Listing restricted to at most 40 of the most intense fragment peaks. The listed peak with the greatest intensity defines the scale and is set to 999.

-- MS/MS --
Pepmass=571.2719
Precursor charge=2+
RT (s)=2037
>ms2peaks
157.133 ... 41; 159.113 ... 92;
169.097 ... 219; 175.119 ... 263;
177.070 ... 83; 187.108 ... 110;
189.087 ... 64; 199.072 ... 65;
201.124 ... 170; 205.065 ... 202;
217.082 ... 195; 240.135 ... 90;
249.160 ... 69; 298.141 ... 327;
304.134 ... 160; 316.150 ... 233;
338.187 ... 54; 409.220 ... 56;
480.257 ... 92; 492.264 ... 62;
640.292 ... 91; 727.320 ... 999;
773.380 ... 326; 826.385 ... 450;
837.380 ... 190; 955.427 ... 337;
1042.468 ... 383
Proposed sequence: VSEVSC[Carbamidomethyl]AAYR
Reliability: high, 99%
PTMs: carbamidomethylation on C6 | Chemical formula: C47H76N14O17S | Calculated monoisotopic mass: 1140.5234 Da | Mass error: +5.2 ppm | Explained intensity: 74% | Observed mass: 1140.529 Da | Residues whose order the peaks leave open: none
Peak identities:
727.320  y6
826.385  y7
1042.468  y9
955.427  y8
298.141  b3-H2O
175.119  y1
316.150  b3
169.097  b2-H2O
217.082  internal SE
187.108  b2
159.113  a2
480.257  y4
640.292  y5
199.072  internal SE-H2O
189.087  internal SE-CO
409.220  y3
338.187  y2

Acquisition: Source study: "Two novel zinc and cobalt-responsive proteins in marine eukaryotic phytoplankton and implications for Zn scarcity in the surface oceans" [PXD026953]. The sample: organism: Thalassiosira pseudonana; strain: CCMP1335; material: whole cells; treatment: cobalt added (no zinc); time: log phase; medium: EDTA-buffered trace metal seawater medium. The digest was prepared with trypsin. The mass spectrometer used for acquisition was Q Exactive.